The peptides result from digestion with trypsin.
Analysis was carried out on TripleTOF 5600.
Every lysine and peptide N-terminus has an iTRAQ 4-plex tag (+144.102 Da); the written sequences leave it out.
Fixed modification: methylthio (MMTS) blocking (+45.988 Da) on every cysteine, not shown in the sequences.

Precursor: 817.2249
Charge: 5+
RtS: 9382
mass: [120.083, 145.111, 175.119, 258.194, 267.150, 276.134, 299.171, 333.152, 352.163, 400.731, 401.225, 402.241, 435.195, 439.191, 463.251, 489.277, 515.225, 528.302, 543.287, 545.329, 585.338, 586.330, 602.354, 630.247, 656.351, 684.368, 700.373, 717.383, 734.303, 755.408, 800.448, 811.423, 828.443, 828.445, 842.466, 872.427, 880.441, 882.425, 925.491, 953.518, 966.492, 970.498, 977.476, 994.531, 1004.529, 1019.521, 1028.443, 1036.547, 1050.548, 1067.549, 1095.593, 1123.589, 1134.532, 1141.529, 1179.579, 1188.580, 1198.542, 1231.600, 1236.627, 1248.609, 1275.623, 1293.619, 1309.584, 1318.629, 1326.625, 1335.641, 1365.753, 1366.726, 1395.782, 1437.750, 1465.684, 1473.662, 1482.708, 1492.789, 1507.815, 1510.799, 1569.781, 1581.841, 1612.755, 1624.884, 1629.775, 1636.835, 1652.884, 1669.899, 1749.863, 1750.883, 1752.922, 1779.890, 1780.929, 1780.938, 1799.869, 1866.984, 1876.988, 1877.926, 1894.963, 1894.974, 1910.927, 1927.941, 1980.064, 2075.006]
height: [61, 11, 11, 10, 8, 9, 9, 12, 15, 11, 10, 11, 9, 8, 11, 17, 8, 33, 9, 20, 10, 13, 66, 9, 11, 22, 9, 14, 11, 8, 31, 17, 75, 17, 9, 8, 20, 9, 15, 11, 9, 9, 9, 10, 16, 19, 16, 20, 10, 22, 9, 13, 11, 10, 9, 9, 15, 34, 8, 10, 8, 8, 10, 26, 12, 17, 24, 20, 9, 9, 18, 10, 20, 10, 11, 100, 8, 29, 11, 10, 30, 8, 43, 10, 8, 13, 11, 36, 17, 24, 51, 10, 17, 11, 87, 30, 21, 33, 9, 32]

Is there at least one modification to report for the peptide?
No, none.

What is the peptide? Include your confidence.
LMRPGEPPTKDAAQNLFQGLFFSPDRYDLSAVGR
Probability: 99%

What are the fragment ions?
- 175.119: y1
- 402.241: y4
- 489.277: y5
- 602.354: y6
- 717.383: y7
- 880.441: y8
- 1036.547: y9
- 1248.609: y11
- 1335.641: y12
- 1482.708: y13
- 1629.775: y14
- 1799.869: y16
- 1927.941: y17
- 2075.006: y18
- 1275.623: y33^3
- 258.194: b1
- 545.329: b3
- 828.445: b6
- 925.491: b7
- 463.251: b7^2
- 1123.589: b9
- 1395.782: b10
- 1510.799: b11
- 1581.841: b12
- 1652.884: b13
- 1780.938: b14
- 1894.974: b15
- 1004.529: b16^2
- 585.338: y6-NH3
- 1019.521: y9-NH3
- 1134.532: y10-NH3
- 1231.600: y11-NH3
- 1318.629: y12-NH3
- 1465.684: y13-NH3
- 1612.755: y14-NH3
- 1910.927: y17-NH3
- 528.302: b3-NH3
- 811.423: b6-NH3
- 1492.789: b11-H2O
- 1876.988: b15-H2O
- 1877.926: b15-NH3
- 800.448: a6
- 1095.593: a9
- 1624.884: a13
- 1866.984: a15
- 333.152: internal-FQG
- 435.195: internal-DRY